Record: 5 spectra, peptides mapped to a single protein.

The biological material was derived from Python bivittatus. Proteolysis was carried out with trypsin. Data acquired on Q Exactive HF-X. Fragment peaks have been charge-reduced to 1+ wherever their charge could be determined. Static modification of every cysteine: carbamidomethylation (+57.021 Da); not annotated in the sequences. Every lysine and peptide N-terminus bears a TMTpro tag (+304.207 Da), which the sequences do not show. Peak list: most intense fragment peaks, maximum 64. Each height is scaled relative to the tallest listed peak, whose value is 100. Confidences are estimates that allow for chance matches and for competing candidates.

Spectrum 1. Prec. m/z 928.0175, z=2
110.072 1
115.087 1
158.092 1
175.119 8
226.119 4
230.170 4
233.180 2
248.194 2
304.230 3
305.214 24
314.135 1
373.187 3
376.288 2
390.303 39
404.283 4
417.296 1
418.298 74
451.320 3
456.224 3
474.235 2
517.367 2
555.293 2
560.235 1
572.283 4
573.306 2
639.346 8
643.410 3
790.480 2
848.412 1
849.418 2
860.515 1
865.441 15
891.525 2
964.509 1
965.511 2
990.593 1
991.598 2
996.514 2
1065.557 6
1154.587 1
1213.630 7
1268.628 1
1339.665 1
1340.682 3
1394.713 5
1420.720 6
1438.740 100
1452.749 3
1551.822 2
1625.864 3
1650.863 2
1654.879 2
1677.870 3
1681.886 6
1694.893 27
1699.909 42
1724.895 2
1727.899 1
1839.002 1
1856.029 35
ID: IPQFTVPESYTLR (prob. 99%)
Annotated peaks: y1-NH3 = 158.092, y1 = 175.119, intact tag = 305.214, int. PES = 314.135, int. PQF = 373.187, a1 = 390.303, b1 = 418.298, int. PQFT = 474.235, int. PQFTV = 573.306, y5 = 639.346, b3 = 643.410, b4 = 790.480, y7-NH3 = 848.412, y7 = 865.441, b5 = 891.525, y8 = 964.509, b6 = 990.593, y9 = 1065.557, y11 = 1340.682, y12-NH3 = 1420.720

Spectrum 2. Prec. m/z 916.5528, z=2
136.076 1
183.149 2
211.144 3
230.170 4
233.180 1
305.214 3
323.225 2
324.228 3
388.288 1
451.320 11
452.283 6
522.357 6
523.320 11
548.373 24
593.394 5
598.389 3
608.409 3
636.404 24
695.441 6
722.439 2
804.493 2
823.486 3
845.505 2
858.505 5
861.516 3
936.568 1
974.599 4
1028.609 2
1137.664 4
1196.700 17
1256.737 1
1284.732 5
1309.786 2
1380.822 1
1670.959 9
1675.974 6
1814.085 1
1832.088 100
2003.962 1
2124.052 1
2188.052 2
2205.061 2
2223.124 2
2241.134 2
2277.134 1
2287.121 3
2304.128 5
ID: FALPAGIYFPK (prob. 99%)
Annotated peaks: Y immonium = 136.076, int. LP-CO = 183.149, int. LP = 211.144, intact tag = 305.214, y1 = 451.320, b1 = 452.283, b2 = 523.320, y2 = 548.373, a3 = 608.409, b3 = 636.404, y3 = 695.441, b5 = 804.493, y4 = 858.505, b6 = 861.516, b7 = 974.599, y6 = 1028.609, b8 = 1137.664, y8 = 1196.700, a9 = 1256.737, b9 = 1284.732, y9 = 1309.786, y10 = 1380.822, p = 1832.088

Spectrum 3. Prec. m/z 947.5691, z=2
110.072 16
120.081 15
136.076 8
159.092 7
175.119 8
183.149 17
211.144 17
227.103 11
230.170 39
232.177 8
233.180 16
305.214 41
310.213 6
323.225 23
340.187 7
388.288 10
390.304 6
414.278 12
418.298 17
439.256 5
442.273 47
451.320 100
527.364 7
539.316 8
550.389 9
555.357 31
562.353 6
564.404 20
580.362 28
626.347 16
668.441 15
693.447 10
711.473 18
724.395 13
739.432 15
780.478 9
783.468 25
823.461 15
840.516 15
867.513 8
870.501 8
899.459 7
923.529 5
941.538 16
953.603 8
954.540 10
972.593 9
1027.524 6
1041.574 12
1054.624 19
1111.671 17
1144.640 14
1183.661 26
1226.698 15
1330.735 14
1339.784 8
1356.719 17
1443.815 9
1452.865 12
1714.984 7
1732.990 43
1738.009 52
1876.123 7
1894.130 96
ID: HLIDSAIEFLK (prob. 99%)
Annotated peaks: H immonium = 110.072, F immonium = 120.081, intact tag = 305.214, a1 = 414.278, b1 = 442.273, y1 = 451.320, a2 = 527.364, b2 = 555.357, y2 = 564.404, b3 = 668.441, y3 = 711.473, b4 = 783.468, y4 = 840.516, b5 = 870.501, b6-H2O = 923.529, b6 = 941.538, y5 = 953.603, b7 = 1054.624, y7 = 1111.671, b8 = 1183.661, y8 = 1226.698, b9 = 1330.735, y9 = 1339.784, b10 = 1443.815, y10 = 1452.865, p = 1894.130

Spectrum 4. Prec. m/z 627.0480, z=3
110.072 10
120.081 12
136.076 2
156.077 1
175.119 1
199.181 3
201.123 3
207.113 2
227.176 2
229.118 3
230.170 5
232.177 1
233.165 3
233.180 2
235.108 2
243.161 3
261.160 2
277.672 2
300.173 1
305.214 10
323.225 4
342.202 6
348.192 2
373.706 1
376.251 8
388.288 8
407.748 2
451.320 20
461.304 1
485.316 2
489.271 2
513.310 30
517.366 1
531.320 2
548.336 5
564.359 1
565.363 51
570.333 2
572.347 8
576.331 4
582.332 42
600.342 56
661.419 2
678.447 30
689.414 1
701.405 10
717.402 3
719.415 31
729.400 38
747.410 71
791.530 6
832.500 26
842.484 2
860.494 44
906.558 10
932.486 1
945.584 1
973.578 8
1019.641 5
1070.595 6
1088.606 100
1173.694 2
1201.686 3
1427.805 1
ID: AHSFILDIINK (prob. 99%)
Annotated peaks: H immonium = 110.072, F immonium = 120.081, int. IL-CO = 199.181, int. LD-CO = 201.123, int. SF-CO = 207.113, int. IL = 227.176, int. LD = 229.118, int. FI-CO = 233.165, int. SF = 235.108, int. FI = 261.160, intact tag = 305.214, int. ILD = 342.202, int. SFI = 348.192, b1 = 376.251, y1 = 451.320, a2 = 485.316, int. FILD = 489.271, b2 = 513.310, y2-NH3 = 548.336, y2 = 565.363, a3 = 572.347, b3-H2O = 582.332, b3 = 600.342, y3-NH3 = 661.419, y3 = 678.447, a4 = 719.415, b4-H2O = 729.400, b4 = 747.410, y4 = 791.530, a5 = 832.500, b5-H2O = 842.484, b5 = 860.494, y5 = 906.558, a6 = 945.584, b6 = 973.578, y6 = 1019.641, b7-H2O = 1070.595, b7 = 1088.606, a8 = 1173.694, b8 = 1201.686

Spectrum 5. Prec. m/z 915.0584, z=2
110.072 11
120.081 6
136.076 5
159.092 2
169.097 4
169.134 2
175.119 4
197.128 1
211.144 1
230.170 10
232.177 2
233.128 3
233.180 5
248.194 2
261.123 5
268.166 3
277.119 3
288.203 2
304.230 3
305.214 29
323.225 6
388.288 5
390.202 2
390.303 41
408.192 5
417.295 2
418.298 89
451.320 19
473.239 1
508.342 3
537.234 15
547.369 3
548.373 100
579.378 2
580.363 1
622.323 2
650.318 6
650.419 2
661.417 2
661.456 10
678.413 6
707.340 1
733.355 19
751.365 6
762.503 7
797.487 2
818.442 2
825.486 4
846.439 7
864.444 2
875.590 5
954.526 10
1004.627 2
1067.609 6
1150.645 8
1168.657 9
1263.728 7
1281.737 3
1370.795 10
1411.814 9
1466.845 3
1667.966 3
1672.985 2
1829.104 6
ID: IPYFELTIPK (prob. 99%)
Annotated peaks: F immonium = 120.081, Y immonium = 136.076, int. IP = 211.144, int. PY-CO = 233.128, int. PY = 261.123, int. FE = 277.119, intact tag = 305.214, int. FEL = 390.202, a1 = 390.303, int. PYF = 408.192, b1 = 418.298, y1 = 451.320, int. PYFE = 537.234, y2 = 548.373, int. PYFEL = 650.318, a3 = 650.419, y3 = 661.456, b3 = 678.413, int. PYFELT = 751.365, y4 = 762.503, a4 = 797.487, b4 = 825.486, y5 = 875.590, b5 = 954.526, y6 = 1004.627, b6 = 1067.609, b7-H2O = 1150.645, b7 = 1168.657, b8-H2O = 1263.728, b8 = 1281.737, y9 = 1411.814, p = 1829.104

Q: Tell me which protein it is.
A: Apolipoprotein B-100 (APOB, A0A9F3QUS3).